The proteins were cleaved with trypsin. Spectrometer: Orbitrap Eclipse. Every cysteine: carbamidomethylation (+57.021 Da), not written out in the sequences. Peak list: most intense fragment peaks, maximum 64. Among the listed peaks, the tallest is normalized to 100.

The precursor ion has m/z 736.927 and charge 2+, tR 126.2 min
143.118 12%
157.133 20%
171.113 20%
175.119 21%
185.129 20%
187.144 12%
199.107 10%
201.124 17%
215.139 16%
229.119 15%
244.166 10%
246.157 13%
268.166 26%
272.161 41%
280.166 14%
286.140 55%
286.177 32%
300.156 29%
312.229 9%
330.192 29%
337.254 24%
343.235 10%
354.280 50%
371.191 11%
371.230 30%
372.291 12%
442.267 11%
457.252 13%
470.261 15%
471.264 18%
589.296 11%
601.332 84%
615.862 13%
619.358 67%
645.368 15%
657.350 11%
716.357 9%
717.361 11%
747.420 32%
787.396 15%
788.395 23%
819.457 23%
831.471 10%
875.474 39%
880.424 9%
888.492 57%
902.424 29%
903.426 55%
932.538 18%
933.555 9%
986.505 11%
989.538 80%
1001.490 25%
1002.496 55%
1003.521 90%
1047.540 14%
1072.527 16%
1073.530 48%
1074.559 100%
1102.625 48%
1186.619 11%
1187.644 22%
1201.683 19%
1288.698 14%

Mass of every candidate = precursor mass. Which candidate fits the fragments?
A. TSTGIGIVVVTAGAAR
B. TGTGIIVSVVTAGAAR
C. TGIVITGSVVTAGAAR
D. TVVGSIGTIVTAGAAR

Best fit: C

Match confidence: near certain, 99%
Interpreted peaks: 175.119 (y1), 244.166 (a3), 246.157 (y2), 268.166 (int(SVV-H2O)), 272.161 (b3), 286.177 (int(SVV)), 343.235 (a4), 371.230 (b4), 645.368 (y7), 831.471 (y9), 888.492 (y10), 989.538 (y11), 1102.625 (y12), 1201.683 (y13)
Probable second peptide in the scan: VADLAVDADPLSER [z=2] - 171.113 (b2), 286.140 (b3), 470.261 (b5), 601.332 (y5), 716.357 (y6), 787.396 (y7), 902.424 (y8), 1001.490 (y9), 1072.527 (y10)